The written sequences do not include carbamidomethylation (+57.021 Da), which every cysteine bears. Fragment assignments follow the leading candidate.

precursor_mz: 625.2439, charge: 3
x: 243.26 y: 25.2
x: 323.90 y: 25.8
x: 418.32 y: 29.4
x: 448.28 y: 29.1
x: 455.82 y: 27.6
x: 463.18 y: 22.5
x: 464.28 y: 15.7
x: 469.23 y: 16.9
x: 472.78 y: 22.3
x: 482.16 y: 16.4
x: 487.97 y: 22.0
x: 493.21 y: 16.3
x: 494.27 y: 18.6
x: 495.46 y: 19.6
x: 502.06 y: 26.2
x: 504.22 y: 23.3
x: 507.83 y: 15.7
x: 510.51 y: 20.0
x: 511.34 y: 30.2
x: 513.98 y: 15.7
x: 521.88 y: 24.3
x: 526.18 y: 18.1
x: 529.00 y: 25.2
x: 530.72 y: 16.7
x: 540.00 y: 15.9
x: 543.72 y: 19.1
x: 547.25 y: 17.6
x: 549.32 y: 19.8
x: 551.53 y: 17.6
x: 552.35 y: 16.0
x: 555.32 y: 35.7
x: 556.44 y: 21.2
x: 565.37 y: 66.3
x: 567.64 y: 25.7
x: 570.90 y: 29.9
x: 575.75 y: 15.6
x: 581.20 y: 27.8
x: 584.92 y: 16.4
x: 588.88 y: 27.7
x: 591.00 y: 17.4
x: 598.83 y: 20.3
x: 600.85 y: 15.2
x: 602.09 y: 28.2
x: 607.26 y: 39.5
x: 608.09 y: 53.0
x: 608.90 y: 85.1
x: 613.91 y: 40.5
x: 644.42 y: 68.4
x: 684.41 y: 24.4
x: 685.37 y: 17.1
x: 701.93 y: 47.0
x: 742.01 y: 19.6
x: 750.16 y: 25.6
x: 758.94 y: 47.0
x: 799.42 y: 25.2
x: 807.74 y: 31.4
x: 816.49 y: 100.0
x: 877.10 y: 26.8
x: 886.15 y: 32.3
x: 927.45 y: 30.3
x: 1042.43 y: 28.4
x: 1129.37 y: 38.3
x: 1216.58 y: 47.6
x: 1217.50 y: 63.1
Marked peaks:
418.32,y3
555.32,y4
684.41,y5
799.42,y6
927.45,y7
1042.43,y8
521.88,y8²⁺
1129.37,y9
565.37,y9²⁺
1216.58,y10
608.90,y10²⁺
644.42,y11²⁺
701.93,y12²⁺
758.94,y13²⁺
816.49,y14²⁺
243.26,b2
Potential peptides: {"NQDNDASSDQDEHNER": 0.99}
Mods: none; Chemical formula: C69H104N26O36; Explained intensity: 39%; Cleavages seen: 12 of 15

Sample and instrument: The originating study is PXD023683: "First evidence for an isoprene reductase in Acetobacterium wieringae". Pooled cell aggregates bead-beaten, 30 kDa filter washed, FASP with DTT/iodoacetamide and trypsin; nanoLC C18 30 min gradient, Orbitrap Fusion Lumos positive ESI data-dependent acquisition, label-free. Sample details: organism: enrichment culture (Acetobacterium wieringae and Comamonas sp.); material: cells; medium: H2/bicarbonate minimal medium; treatment: isoprene; time: 10 days. Digested with trypsin. Setup: Orbitrap Fusion Lumos, HCD. Fragment masses are of low resolution, good to about 0.5 m/z.